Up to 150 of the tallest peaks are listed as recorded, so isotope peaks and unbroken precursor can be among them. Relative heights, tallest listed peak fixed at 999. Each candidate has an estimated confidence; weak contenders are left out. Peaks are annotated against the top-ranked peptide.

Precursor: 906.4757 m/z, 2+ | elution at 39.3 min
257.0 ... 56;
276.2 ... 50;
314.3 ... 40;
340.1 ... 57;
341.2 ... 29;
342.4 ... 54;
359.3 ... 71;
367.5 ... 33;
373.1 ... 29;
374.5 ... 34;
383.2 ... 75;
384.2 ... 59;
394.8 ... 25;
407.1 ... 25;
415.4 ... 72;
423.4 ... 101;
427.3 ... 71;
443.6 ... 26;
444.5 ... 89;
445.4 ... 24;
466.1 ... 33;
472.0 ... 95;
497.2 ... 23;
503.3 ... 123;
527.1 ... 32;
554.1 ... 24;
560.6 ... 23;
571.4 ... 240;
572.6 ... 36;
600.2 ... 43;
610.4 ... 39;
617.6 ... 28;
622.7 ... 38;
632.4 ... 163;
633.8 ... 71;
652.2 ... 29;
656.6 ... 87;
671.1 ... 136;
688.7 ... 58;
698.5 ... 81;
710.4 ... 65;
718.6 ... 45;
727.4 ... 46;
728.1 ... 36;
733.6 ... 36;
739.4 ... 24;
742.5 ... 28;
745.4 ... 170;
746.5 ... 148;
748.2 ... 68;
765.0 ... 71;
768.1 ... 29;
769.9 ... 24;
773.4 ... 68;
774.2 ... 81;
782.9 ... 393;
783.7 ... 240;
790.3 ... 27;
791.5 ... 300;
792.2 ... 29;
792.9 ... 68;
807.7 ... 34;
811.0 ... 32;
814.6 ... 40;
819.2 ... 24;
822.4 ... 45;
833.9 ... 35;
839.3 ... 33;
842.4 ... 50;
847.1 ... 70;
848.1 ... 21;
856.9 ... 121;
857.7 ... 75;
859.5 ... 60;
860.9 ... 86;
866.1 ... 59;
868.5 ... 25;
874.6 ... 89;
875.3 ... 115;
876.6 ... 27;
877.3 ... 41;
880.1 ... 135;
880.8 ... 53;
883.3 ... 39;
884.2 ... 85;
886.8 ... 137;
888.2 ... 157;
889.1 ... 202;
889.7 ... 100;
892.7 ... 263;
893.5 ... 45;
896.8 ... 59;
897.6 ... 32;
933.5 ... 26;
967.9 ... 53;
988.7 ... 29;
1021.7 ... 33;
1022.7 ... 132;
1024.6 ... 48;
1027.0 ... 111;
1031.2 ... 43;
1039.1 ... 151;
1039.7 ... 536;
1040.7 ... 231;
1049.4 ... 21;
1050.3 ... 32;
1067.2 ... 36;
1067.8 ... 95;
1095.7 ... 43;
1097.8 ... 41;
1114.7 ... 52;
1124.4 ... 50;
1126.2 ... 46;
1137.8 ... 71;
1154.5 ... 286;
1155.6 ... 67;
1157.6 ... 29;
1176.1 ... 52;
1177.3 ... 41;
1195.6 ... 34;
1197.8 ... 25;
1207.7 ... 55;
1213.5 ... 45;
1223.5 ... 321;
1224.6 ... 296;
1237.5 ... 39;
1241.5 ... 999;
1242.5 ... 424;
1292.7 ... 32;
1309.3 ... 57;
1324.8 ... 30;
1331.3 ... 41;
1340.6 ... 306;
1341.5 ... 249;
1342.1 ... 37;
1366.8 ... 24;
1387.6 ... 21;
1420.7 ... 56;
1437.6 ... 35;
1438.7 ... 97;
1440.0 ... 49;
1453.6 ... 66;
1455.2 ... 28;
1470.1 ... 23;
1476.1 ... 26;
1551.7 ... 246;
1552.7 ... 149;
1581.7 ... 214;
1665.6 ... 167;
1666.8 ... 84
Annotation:
503.3: y4
745.4: y7
1039.7: y9
1154.5: y10
1241.5: y11
1340.6: y12
1453.6: y13
1581.7: y14
791.5: y14(2+)
856.9: y15(2+)
472.0: b4
571.4: b5
773.4: b7
1124.4: b10
1438.7: b13
1551.7: b14
1665.6: b15
875.3: y8-NH3
554.1: b5-NH3
1049.4: b9-H2O
1050.3: b9-NH3
1420.7: b13-H2O
1040.7: y9 13C
1155.6: y10 13C
1242.5: y11 13C
1341.5: y12 13C
1552.7: b14 13C
1666.8: b15 13C
Possible peptides:
  VMQLVSDFFGGKELNK | very high
Theoretical neutral mass: 1810.9288 Da; Mass error: +4.5 ppm; Cleavages seen: 13 of 15; Measured neutral mass: 1810.937 Da; Order taken from the database: G11-K12

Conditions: In terms of species, the sample is from Trypanosoma brucei. Recorded for this sample: material: cell lysate; treatment: affinity pull-down with TbUMSBP2 bait; extract: high-salt eluate, SDS-PAGE gel band, tryptic digest. Digested with trypsin. The spectra come from LTQ Orbitrap, and fragmentation was by CID. Low-resolution MS/MS; allow 0.5 m/z on fragment masses.